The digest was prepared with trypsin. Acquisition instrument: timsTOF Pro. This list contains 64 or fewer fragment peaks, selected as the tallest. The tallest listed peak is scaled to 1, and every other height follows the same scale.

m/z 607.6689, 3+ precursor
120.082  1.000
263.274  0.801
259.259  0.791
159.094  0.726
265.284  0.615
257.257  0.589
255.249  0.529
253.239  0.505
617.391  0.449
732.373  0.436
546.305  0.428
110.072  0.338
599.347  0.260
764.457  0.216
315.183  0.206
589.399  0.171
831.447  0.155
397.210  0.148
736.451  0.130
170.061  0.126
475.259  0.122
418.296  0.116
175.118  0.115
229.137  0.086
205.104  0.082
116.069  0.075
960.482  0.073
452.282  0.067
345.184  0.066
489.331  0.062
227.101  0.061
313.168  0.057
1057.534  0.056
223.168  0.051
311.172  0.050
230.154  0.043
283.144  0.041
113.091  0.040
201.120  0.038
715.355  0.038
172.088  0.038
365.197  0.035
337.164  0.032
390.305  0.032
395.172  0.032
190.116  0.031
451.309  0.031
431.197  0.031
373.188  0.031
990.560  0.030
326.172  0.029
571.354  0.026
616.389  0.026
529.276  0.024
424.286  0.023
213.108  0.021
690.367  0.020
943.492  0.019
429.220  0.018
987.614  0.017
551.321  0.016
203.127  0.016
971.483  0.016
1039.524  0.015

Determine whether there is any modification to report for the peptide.
Yes, a TMTpro tag on the N-terminus.

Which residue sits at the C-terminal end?
Arginine, i.e. R.

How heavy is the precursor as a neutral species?
Multiplying (m/z − 1.00728) by 3 gives a neutral mass of 1819.985 Da.

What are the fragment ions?
y_1 (175.118), y_5 (475.259), y_7 (732.373), y_8 (831.447), y_9 (960.482), y_10 (1057.534), y_10 2+ (529.276), b_1 (418.296), b_2 (489.331), b_4 (617.391), b_5 (764.457), b_7 (990.560), y_7-NH3 (715.355), y_10-H2O (1039.524), a_1 (390.305), a_4 (589.399), PEV internal (326.172), GAFP internal (373.188), immonium F (120.082), immonium W (159.094)

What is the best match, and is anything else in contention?
[TMTpro]-LAGAFPEVWAGSVGR
Confidence in the match: 0.99

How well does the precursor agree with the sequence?
Using the theoretical m/z of 607.6708, one obtains an error of -3.1 ppm.

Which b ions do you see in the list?
b1, b2, b4, b5 and b7.